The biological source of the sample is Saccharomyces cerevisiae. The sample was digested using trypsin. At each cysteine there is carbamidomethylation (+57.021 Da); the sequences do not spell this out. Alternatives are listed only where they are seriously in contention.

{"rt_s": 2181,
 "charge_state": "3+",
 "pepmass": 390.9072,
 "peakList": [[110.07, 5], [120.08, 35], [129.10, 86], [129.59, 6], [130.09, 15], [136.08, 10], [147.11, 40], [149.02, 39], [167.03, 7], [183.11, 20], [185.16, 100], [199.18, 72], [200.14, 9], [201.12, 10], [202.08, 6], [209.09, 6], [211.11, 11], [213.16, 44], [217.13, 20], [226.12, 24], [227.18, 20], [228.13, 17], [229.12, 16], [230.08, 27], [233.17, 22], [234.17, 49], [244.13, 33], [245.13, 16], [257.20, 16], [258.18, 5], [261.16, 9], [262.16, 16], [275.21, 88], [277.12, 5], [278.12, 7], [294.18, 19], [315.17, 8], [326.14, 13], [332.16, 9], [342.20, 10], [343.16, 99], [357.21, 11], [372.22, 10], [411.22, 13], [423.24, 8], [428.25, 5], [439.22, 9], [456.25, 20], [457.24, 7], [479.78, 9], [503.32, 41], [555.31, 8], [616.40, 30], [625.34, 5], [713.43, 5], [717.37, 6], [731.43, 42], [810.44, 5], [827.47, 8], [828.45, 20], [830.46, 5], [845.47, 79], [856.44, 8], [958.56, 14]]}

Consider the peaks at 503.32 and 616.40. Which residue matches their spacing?
Difference 113.08, in line with leucine or isoleucine (L/I) (residue mass 113.08).

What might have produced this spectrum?
VLLNDLIDKK, probability 0.99

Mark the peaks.
129.10 y1-H2O | 129.59 y2-NH3 2+ | 130.09 y1-NH3 | 147.11 y1 | 185.16 a2 | 199.18 int LL-CO | 200.14 int LN-CO | 201.12 int DL-CO | 202.08 int ND-CO | 213.16 b2 | 227.18 int LL | 228.13 int LN | 229.12 int DL | 230.08 int ND | 244.13 int DK | 257.20 y2-H2O | 258.18 y2-NH3 | 275.21 y2 | 342.20 int DLI | 343.16 int LND | 357.21 y6-H2O 2+ | 372.22 y3-H2O | 423.24 y7 2+ | 456.25 int LLND | 479.78 y8 2+ | 503.32 y4 | 555.31 b5 | 616.40 y5 | 713.43 y6-H2O | 731.43 y6 | 827.47 y7-H2O | 828.45 y7-NH3 | 845.47 y7 | 958.56 y8

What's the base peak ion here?
mz=185.16; ion=a2; description=the first 2 residues (VL), charge 1+, minus CO

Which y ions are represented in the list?
y1, y2, y4, y5, y6, y7 and y8.

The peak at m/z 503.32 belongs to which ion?
m/z 503.32 is due to y4, that is, the last 4 residues (IDKK), charge 1+.

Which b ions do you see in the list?
b2 and b5.